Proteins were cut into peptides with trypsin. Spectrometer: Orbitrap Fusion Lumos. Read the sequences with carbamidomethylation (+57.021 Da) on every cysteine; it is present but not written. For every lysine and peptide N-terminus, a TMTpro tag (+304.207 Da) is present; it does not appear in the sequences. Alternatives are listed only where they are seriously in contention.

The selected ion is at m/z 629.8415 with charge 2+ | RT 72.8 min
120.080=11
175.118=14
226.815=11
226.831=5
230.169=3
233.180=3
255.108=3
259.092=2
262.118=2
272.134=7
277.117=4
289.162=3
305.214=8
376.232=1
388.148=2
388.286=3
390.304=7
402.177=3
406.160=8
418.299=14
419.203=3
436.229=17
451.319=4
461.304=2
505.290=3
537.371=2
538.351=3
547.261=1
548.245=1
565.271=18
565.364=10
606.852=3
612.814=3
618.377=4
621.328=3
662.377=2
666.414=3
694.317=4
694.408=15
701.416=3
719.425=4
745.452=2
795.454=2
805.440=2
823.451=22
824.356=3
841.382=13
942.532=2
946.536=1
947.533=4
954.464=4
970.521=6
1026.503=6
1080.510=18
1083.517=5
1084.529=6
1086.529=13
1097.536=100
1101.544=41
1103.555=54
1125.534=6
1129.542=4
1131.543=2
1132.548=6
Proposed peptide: LFEEFNR (very high, 99%)
Elemental formula: C52[13C]7H88N12[15N]2O16; Monoisotopic mass: 1257.6678 Da; Backbone bonds with an ion: 6 of 6; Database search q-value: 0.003; Stretches of unproven order: none
Peak identities:
120.080	imm F
175.118	y1
272.134	y2-17
289.162	y2
305.214	cleaved tag
388.148	FEE-18 internal
390.304	a1
406.160	FEE internal
418.299	b1
419.203	y3-17
436.229	y3
537.371	a2
547.261	y4-18
548.245	y4-17
565.271	y4
565.364	b2
621.328	prec-17^2
666.414	a3
694.317	y5
694.408	b3
795.454	a4
805.440	b4-18
823.451	b4
824.356	y6-17
841.382	y6
970.521	b5